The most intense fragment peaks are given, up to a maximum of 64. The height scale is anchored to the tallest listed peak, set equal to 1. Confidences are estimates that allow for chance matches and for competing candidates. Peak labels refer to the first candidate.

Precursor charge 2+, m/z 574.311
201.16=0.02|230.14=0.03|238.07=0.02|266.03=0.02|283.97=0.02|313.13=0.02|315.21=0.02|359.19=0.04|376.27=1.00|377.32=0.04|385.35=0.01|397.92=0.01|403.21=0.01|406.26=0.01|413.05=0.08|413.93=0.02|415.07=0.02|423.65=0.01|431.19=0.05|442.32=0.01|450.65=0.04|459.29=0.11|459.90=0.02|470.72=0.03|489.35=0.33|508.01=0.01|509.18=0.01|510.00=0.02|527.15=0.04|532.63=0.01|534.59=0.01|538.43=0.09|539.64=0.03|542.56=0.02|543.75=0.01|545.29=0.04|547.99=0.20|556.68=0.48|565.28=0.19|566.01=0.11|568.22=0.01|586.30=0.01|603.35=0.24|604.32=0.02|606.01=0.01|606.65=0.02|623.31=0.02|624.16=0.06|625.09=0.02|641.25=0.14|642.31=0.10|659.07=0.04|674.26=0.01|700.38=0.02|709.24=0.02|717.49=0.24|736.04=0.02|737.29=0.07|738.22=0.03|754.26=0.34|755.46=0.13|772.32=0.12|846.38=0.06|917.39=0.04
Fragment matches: 376.27 y1; 754.26 b7-H2O; 489.35 y2; 717.49 y4; 603.35 y3; 565.28 precursor-H2O++; 641.25 b6-H2O; 755.46 b7-H2O M+1; 772.32 b7; 459.29 y6++; 413.05 b4-H2O; 846.38 y5; 431.19 b4; 659.07 b6; 917.39 y6; 545.29 b5; 527.15 b5-H2O; 377.32 y1 M+1; 700.38 y4-NH3; 283.97 b3-H2O; 604.32 y3 M+1; 413.93 b4-H2O M+1
Assignment: ETAENNLK[+229.1629] (99%)
Mods: a TMT 6/10/11-plex tag on K8 | Formula: C45[13C]4H83N12[15N]O18 | Theoretical neutral mass: 1146.6084 Da | Intensity explained: 66% | Bond coverage: 6 of 7 | Protein's organism: Mus musculus | Order not fixed by the main ion series: E1-T2

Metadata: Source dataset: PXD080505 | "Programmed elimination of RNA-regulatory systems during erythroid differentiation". The study covers Homo sapiens and Mus musculus. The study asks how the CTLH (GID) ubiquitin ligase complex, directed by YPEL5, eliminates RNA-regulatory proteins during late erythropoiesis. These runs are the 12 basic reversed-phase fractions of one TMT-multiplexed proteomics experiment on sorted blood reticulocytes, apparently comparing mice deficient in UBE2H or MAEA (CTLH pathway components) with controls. The sample: material: sorted blood reticulocytes; method: TMT multiplexed, SPS-MS3 with FAIMS; fraction: BPRP fraction 04. The protein sample was treated with trypsin for digestion. Ions fragmented via CID. Fragment tolerance: 0.5 m/z.